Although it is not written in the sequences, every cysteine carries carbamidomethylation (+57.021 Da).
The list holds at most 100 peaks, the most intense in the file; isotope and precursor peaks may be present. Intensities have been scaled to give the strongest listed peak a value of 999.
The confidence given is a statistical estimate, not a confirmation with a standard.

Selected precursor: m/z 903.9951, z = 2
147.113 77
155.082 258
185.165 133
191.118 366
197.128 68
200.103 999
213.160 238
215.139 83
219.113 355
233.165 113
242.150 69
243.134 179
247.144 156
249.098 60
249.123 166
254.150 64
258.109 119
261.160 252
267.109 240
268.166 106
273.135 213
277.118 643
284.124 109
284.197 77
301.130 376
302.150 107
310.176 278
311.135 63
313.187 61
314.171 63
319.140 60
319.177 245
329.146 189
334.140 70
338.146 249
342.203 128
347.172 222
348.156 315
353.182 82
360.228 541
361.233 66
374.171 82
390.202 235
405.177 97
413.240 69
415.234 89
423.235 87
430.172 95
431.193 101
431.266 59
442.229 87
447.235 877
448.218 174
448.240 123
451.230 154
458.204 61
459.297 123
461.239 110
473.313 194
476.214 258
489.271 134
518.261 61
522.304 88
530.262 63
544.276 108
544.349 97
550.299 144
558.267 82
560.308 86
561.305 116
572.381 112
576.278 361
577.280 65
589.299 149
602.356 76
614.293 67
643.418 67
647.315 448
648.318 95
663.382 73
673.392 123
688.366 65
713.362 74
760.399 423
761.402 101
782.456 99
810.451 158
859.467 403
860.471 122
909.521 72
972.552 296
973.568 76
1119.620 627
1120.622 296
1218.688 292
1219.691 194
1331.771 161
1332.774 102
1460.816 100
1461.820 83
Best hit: GAAFELVFIVLAEHYK
Posterior probability: 0.99
Elemental formula: C88H131N19O22
Monoisotopic mass: 1805.9716 Da
Share of listed intensity explained: 60%
Protein match: Galectin-4 (LGALS4, P56470)
Location: 98-113
Residues the ladder does not order: G1-A3
What each peak is: {"147.113": "y1+", "200.103": "b3+", "284.197": "internal VLA", "310.176": "y2+", "314.171": "internal LAE", "319.177": "a4+", "338.146": "internal AEH", "342.203": "internal ELV", "347.172": "b4+", "348.156": "internal AFE", "360.228": "internal LVF", "361.233": "internal LVF M+1", "390.202": "internal FEL", "413.240": "internal VLAE", "430.172": "internal EHY", "447.235": "y3+", "448.218": "a5+", "448.240": "y3+ M+1", "451.230": "internal LAEH", "458.204": "b5-H2O+", "459.297": "internal VFIV", "461.239": "internal AFEL", "473.313": "internal LVFI", "476.214": "b5+", "489.271": "internal FELV", "558.267": "y4-H2O+", "560.308": "y9++", "561.305": "a6+", "576.278": "y4+", "577.280": "y4+ M+1", "589.299": "b6+", "647.315": "y5+", "648.318": "y5+ M+1", "688.366": "b7+", "760.399": "y6+", "761.402": "y6+ M+1", "859.467": "y7+", "860.471": "y7+ M+1", "972.552": "y8+", "1119.620": "y9+", "1120.622": "y9+ M+1", "1218.688": "y10+", "1219.691": "y10+ M+1", "1331.771": "y11+", "1332.774": "y11+ M+1", "1460.816": "y12+", "1461.820": "y12+ M+1"}

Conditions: The material is from Homo sapiens. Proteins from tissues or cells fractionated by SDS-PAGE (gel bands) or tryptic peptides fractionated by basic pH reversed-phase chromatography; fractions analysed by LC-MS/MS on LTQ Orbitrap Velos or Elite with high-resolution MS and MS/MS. Conditions of this sample: clinical group: histologically normal; time: fetal; material: gut; extract: SDS-PAGE gel protein fractionation; method: gel fractionation, LTQ Orbitrap Velos; fraction: 17. The proteins had been digested by trypsin. MS2 fragmentation method: HCD.